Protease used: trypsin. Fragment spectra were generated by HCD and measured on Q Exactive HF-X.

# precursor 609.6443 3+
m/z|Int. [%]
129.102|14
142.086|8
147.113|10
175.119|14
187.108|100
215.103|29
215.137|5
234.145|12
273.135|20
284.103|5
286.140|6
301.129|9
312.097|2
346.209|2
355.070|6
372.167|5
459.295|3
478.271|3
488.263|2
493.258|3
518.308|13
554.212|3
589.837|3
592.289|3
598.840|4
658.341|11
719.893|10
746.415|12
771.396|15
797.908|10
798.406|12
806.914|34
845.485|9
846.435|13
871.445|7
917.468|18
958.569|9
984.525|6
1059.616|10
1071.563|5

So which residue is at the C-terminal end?
Arginine (R)

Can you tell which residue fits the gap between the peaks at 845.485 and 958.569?
Spacing 113.084 -> leucine or isoleucine (L/I), residue mass 113.084.

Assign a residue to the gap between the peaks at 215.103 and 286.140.
The difference is 71.037, which corresponds to alanine (A), residue mass 71.037.

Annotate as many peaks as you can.
y1 +R: 175.119
y4 +SQK: 518.308
y6 +LD: 746.415
y7 +V: 845.485
y8 +L: 958.569
y9 +T: 1059.616
y10^2 +H: 598.840
y13^2 +GAN: 719.893
y14^2 +C: 771.396
y15^2 +A: 806.914
b2 +DV: 215.103
b3 +A: 286.140
y10-H2O^2: 589.837
y15-H2O^2: 797.908
y15-NH3^2: 798.406
a2: 187.108
TL internal: 215.137

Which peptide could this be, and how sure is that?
{"DVACGANHTLVLDSQKR": "firm"}
Another precursor seems to contribute: NWASGQDLQAK, charge 2, m/z 609.30; its peaks: y1 147.113, b2 301.129, y3 346.209, b3 372.167, y4 459.295, y8 846.435, y9 917.468